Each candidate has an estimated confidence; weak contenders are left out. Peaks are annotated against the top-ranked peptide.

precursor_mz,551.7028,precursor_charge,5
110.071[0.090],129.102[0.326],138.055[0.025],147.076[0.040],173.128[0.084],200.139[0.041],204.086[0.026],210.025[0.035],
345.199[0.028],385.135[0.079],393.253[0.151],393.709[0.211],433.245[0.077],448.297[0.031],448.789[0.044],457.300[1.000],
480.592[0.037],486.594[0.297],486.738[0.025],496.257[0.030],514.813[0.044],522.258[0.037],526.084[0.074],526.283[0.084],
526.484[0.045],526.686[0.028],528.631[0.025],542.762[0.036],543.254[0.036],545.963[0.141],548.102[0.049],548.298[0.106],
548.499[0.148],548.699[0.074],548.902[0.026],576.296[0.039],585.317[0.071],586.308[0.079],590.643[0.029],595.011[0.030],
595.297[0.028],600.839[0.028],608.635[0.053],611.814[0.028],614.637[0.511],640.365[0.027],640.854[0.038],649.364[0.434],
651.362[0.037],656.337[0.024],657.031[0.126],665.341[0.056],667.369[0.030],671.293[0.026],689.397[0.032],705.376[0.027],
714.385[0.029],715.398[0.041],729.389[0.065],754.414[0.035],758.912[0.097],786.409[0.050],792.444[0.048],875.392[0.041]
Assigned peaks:
* 457.300 = y7++
* 514.813 = y8++
* 600.839 = y10++
* 649.364 = y11++
* 433.245 = y11+++
* 792.444 = y14++
* 528.631 = y14+++
* 595.011 = y16+++
* 657.031 = y18+++
* 714.385 = y20+++
* 786.409 = b7
* 393.709 = b7++
* 486.738 = b9++
* 522.258 = b10++
* 586.308 = b11++
* 665.341 = b13++
* 729.389 = b14++
* 486.594 = b14+++
* 576.296 = b17+++
* 614.637 = b18+++
* 129.102 = y1-H2O
* 448.297 = y7-H2O++
* 448.789 = y7-NH3++
* 640.854 = y11-NH3++
* 656.337 = b13-H2O++
* 173.128 = a2
* 548.102 = precursor-H2O^5
* 548.298 = precursor-NH3^5
* 200.139 = internal AK
* 385.135 = internal PGDD
* 548.499 = precursor-NH3^5 13C
* 548.699 = precursor-NH3^5 13C2
* 548.902 = precursor-NH3^5 13C3
Best match: SIRKEGDGEAKSAKPGDDVRERIIK
P(correct): 0.90
Modifications: none
Molecular formula: C115H200N38O40
Explained intensity: 74%
Backbone bonds with an ion: 10 of 24
Source protein: Succinyl-CoA:3-ketoacid coenzyme A transferase 1, mitochondrial (OXCT1, P55809)
Species: Homo sapiens
Measured neutral mass: 2753.478 Da
Termini: one end was not made by the enzyme
Residues whose order the peaks leave open: S1-E5, G6-D7, G8-E9, S12-A13, G16-D17, V19-K25

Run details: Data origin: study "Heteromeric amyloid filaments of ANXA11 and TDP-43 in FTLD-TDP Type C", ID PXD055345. The sample was taken from Homo sapiens. Sample details: material: prefrontal cortex, sarkosyl-insoluble filament extract; clinical group: FTLD-TDP type C; extract: sarkosyl-insoluble, chymotrypsin digest; fraction: 2. Protease for the digest: chymotrypsin. MS2 spectra: HCD, acquired on Q Exactive Plus.